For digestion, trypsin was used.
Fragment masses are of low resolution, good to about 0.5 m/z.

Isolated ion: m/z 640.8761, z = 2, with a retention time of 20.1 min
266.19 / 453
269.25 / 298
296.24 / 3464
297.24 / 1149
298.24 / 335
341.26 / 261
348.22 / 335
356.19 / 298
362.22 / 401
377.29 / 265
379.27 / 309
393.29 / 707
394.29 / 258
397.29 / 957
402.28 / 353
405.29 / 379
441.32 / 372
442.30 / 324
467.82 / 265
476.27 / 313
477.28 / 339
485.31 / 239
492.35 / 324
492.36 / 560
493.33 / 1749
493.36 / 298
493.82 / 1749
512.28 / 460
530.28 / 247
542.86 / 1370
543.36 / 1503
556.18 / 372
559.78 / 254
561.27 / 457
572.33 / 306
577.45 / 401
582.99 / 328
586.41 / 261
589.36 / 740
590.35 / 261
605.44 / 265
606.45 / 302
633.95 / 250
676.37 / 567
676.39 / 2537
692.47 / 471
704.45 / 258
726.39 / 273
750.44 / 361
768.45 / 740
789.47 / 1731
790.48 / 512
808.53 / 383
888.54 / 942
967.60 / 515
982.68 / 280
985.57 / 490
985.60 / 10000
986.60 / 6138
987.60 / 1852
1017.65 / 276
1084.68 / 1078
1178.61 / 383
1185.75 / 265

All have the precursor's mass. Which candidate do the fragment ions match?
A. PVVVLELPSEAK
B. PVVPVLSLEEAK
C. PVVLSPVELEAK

B
Count the b and y ions that match: 6 for A, 14 for B and 8 for C.

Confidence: 99%
Fragment matches: y9 (985.60) | y9 M+1 (986.60) | b3 (296.24) | y6 (676.39) | y9++ (493.33) | y7 (789.47) | y10++ (542.86) | y10 (1084.68) | y8 (888.54) | y5 (589.36) | b4 (393.29) | b5 (492.36) | y9-H2O (967.60) | y7 M+1 (790.48) | b7 (692.47) | a6 (577.45) | y4 (476.27) | y5-NH3 (572.33) | b6 (605.44) | y5 M+1 (590.35) | b4 M+1 (394.29)